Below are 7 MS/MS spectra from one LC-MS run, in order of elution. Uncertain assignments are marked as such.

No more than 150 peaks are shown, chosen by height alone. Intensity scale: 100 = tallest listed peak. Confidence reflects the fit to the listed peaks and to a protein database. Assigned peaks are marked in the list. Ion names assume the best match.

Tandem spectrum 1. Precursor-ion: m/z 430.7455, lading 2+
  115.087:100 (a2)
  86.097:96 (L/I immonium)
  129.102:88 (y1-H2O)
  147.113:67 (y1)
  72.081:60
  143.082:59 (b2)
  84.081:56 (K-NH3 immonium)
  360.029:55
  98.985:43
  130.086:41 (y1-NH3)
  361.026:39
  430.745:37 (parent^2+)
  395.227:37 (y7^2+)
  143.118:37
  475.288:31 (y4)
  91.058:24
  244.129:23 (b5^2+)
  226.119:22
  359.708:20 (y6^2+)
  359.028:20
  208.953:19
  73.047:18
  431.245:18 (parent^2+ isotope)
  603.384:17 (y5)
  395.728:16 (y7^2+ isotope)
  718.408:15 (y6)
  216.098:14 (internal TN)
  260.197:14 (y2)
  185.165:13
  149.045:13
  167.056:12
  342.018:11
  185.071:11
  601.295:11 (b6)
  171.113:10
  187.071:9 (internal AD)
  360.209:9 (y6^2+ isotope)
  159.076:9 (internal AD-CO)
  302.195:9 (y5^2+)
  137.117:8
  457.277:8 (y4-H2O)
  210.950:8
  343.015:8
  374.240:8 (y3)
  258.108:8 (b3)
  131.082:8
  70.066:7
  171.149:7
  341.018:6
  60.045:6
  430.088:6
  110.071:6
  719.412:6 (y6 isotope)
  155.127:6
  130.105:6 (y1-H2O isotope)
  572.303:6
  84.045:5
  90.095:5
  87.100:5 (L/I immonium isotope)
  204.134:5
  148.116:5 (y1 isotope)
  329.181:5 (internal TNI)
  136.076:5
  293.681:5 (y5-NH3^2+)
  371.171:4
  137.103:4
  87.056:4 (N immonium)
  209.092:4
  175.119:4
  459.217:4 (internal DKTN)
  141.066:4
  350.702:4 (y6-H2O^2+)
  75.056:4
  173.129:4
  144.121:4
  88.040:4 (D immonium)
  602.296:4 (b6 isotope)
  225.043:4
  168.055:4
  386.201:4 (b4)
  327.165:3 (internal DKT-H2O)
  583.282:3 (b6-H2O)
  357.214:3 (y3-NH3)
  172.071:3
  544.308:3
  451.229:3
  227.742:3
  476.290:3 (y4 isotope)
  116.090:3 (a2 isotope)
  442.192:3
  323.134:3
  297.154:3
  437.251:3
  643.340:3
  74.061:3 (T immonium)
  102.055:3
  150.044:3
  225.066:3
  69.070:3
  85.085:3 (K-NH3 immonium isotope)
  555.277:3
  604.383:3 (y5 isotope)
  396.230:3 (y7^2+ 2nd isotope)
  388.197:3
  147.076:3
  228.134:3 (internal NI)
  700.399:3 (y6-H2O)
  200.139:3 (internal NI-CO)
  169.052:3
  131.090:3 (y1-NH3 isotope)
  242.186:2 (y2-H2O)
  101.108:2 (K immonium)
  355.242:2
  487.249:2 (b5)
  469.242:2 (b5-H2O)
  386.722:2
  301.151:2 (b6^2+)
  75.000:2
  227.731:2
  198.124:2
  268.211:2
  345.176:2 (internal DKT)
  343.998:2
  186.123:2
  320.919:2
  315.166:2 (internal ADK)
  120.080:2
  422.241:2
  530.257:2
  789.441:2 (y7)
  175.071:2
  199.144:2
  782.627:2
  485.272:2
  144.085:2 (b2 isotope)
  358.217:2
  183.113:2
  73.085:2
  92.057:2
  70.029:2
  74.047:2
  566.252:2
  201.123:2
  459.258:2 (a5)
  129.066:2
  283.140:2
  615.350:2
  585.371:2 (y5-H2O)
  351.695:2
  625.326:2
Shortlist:
1. AADKTNIK, 99%

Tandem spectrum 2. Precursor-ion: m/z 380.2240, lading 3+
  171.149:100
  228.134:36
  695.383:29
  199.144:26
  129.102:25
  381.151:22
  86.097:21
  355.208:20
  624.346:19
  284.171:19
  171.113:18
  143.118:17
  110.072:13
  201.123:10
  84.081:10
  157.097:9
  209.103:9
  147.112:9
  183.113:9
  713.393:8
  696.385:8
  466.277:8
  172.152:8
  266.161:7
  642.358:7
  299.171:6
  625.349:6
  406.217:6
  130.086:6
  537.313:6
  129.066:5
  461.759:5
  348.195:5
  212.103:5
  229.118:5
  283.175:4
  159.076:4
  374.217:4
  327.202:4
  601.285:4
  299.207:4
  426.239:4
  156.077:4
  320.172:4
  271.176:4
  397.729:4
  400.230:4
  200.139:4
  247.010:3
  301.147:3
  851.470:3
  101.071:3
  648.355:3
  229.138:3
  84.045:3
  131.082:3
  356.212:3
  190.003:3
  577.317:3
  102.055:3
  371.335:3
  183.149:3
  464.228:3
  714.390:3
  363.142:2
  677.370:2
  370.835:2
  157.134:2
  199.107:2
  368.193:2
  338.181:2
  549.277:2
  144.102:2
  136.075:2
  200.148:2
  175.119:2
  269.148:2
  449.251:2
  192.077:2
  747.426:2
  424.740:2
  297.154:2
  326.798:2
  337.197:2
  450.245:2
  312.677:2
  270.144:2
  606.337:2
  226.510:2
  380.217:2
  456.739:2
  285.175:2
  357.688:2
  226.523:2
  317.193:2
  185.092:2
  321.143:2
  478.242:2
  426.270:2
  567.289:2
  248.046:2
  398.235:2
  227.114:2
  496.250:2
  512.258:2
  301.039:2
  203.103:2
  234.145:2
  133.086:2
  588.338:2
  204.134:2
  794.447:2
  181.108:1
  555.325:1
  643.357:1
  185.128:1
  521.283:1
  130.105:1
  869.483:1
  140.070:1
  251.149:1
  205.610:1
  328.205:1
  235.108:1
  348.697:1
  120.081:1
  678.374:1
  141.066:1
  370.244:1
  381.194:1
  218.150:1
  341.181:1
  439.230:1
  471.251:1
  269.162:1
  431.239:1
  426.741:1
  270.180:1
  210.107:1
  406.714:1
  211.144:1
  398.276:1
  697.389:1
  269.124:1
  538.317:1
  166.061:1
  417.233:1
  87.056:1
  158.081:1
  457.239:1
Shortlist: no reliable match

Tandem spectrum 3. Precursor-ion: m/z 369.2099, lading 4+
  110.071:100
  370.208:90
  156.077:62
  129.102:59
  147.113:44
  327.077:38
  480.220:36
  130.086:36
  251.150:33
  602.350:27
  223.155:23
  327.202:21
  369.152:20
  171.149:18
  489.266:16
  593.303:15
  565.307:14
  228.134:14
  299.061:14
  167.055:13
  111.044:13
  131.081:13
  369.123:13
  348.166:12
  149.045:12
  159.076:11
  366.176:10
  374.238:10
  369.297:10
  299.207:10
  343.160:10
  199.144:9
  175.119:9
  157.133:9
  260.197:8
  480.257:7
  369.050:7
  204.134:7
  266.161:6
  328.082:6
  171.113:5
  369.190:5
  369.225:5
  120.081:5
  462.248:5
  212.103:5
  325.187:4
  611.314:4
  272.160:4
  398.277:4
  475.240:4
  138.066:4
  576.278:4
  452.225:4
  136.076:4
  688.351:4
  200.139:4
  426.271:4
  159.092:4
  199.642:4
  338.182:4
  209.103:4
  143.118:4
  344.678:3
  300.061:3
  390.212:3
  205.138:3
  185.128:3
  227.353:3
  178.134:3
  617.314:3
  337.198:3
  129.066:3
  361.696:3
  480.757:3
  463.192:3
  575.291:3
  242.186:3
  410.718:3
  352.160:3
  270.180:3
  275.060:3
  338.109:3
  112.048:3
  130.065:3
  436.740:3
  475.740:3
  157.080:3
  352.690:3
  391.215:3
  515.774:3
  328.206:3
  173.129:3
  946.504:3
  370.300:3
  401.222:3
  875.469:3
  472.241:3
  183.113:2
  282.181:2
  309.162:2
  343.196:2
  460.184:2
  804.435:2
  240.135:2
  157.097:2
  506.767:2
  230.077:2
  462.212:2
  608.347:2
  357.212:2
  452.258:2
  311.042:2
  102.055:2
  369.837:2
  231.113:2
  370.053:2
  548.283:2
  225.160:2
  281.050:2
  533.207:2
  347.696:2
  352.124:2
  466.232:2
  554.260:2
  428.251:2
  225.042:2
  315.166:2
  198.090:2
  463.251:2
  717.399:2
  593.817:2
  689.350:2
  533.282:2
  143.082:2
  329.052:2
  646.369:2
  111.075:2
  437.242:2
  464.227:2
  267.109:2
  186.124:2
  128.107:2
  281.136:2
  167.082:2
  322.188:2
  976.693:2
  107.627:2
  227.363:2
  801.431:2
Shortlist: no confident match

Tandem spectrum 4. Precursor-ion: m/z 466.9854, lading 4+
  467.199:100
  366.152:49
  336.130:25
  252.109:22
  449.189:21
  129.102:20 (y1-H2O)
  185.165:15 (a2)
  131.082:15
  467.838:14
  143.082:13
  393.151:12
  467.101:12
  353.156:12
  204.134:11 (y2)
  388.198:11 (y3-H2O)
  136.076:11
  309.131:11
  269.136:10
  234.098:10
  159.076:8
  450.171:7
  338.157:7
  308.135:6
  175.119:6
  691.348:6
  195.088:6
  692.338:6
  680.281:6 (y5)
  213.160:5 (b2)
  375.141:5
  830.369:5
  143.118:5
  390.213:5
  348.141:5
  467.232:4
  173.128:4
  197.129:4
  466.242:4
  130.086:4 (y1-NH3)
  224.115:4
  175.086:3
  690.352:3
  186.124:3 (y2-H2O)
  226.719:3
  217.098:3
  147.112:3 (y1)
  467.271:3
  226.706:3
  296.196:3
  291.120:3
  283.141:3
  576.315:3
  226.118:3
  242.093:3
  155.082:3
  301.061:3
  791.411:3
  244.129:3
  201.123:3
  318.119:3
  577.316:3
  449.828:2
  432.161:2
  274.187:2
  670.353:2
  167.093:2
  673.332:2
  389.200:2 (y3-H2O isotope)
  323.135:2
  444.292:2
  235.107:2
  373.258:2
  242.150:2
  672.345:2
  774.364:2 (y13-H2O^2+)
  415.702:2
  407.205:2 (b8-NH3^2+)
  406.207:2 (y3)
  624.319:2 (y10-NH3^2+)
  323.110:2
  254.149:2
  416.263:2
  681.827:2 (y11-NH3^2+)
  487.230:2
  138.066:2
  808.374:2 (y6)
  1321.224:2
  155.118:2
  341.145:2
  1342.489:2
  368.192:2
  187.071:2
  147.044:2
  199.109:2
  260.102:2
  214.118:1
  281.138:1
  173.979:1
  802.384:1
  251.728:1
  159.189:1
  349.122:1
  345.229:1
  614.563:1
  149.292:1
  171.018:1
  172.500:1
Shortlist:
1. VLSADDKTNIKNC(cam)W(ox)GK, 40%

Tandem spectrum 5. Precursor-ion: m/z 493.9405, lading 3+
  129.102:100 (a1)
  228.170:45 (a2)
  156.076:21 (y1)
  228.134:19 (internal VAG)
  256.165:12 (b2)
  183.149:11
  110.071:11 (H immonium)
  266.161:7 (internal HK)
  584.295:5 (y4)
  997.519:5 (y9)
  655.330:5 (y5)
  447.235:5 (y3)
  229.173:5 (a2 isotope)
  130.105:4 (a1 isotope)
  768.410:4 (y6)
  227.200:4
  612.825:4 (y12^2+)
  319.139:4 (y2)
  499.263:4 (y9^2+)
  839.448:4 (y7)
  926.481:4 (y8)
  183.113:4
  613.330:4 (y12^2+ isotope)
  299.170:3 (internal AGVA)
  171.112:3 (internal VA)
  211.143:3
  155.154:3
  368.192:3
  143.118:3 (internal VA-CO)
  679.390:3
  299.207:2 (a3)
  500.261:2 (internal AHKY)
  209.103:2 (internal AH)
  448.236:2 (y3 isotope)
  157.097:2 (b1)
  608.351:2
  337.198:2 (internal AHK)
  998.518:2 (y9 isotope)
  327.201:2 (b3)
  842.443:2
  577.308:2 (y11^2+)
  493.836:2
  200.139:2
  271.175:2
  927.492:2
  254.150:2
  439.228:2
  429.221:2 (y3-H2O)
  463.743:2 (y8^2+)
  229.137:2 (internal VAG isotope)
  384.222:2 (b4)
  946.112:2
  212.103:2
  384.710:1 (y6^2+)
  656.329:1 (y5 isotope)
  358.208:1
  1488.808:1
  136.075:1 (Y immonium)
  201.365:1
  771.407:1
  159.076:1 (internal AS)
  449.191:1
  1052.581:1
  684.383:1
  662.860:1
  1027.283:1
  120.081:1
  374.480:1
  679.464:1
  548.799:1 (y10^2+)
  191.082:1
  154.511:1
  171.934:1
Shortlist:
1. (cam)-VVAGVASALAHKYH, 90%

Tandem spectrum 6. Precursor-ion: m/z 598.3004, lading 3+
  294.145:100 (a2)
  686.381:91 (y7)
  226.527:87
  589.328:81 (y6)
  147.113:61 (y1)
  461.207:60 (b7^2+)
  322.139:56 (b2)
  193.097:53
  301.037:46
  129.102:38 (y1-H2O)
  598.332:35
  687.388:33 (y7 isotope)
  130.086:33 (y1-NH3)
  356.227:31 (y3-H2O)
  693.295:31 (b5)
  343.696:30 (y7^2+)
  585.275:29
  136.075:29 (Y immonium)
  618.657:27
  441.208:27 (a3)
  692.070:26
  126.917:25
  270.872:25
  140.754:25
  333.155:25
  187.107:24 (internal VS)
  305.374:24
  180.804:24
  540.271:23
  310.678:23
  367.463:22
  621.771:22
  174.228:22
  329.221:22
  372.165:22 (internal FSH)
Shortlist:
1. (cam)-TYFSHIDVSPGSAQVK, 40%

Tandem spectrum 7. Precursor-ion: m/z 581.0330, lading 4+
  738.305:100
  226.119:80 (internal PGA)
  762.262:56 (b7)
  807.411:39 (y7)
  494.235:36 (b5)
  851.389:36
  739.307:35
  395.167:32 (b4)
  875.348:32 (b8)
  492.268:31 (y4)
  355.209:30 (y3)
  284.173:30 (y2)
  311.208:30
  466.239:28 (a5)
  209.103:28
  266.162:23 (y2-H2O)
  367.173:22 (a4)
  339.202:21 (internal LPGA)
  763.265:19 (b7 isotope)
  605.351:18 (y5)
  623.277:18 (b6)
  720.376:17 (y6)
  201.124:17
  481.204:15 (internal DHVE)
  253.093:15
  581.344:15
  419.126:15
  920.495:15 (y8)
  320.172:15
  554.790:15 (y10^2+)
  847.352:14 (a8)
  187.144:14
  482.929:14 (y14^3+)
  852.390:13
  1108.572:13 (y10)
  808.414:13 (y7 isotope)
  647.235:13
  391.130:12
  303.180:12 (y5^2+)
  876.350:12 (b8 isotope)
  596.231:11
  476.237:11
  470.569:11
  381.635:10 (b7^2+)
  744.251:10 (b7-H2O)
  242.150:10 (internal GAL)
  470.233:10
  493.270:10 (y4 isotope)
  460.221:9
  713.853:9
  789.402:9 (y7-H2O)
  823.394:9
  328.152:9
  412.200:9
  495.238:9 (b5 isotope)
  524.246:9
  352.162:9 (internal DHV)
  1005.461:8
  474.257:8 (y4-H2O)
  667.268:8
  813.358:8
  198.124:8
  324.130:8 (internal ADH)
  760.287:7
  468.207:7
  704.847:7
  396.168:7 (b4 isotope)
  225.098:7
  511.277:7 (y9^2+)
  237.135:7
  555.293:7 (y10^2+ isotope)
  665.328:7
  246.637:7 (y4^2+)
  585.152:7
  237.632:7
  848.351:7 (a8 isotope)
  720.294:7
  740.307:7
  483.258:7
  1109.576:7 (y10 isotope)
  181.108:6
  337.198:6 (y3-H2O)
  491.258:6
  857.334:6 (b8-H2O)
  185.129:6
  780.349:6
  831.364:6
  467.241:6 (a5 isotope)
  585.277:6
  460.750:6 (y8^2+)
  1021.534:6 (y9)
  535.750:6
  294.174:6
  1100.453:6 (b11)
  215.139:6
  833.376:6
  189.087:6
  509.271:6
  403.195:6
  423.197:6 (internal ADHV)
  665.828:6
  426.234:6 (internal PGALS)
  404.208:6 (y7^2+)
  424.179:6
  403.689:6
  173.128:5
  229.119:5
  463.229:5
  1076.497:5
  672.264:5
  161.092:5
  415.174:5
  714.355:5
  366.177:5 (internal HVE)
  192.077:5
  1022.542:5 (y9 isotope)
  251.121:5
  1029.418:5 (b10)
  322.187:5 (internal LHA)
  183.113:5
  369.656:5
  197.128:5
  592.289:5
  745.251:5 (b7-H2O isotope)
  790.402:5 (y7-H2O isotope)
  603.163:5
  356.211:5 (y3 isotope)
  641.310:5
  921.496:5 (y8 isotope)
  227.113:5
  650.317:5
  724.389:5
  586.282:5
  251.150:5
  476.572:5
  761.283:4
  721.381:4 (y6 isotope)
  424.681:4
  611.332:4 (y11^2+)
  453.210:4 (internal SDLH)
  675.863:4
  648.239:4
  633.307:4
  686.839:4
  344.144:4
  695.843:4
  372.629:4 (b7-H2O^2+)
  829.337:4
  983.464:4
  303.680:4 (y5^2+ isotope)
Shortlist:
1. AADHVEDLPGALSTLSDLHAHK + an aluminium ion in place of three protons (+23.958 Da) (site open), 90%

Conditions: This sample is of Rattus norvegicus origin. Sample conditions: strain: Wistar; material: cerebrospinal fluid extracellular vesicles; extract: size-exclusion EV isolation, RIPA lysis, tryptic digest. The protease here was trypsin. The measurements were made on Q Exactive HF-X.